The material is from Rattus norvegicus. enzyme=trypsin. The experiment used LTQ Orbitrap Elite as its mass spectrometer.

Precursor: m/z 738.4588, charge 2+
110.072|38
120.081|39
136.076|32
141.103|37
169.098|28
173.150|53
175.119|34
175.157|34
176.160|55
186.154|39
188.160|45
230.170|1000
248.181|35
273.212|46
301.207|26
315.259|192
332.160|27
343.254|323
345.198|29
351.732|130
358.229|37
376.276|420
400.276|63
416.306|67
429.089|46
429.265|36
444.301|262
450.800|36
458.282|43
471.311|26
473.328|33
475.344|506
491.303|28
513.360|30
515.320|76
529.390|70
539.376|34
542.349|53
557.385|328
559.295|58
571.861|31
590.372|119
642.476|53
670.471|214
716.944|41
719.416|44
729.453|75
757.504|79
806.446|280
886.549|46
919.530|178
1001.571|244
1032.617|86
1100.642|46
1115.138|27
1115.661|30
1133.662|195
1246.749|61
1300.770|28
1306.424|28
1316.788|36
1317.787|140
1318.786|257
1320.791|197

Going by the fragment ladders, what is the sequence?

A precursor at m/z 738.4588 with charge 2+ means a neutral mass of 1474.903 Da.

With water plus a proton (19.018) as the starting point, the y ladder from the C-terminus reads:
y1 376.276: +357.258 = K(+229.16)
y2 475.344: +99.068 = V
y3 590.372: +115.028 = D
y4 719.416: +129.044 = E
y5 806.446: +87.030 = S
y6 919.530: +113.084 = L/I
y7 1032.617: +113.087 = L/I
y8 1133.662: +101.045 = T
Delta (MH+ - last y): 342.25 = L/I with the terminal +229.16

b ions: N-terminus first, starting mass one proton (1.007):
b1 343.254: +342.247 = L/I with the terminal +229.16
b2 444.301: +101.047 = T
b3 557.385: +113.084 = L/I
b4 670.471: +113.086 = L/I
b5 757.504: +87.033 = S
b6 886.549: +129.045 = E
b7 1001.571: +115.022 = D
b8 1100.642: +99.071 = V
Spacing between the final b ion and MH+ minus water: 357.26 = K(+229.16)

Assigned peptide [TMT6plex]-LTLISEDVK[TMT6plex], theoretical mass 1474.901 Da. Note that the steps do not separate L from I.

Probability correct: 99%
Annotated peaks:
230.170  cleaved tag
475.344  y2
376.276  y1
557.385  b3
343.254  b1
806.446  y5
444.301  b2
1001.571  b7
670.471  b4
1133.662  y8
315.259  a1
919.530  y6
590.372  y3
1032.617  y7
757.504  b5
729.453  p-H2O++
529.390  a3
416.306  a2
642.476  a4
886.549  b6
1100.642  b8
719.416  y4
539.376  b3-H2O
1115.661  y8-H2O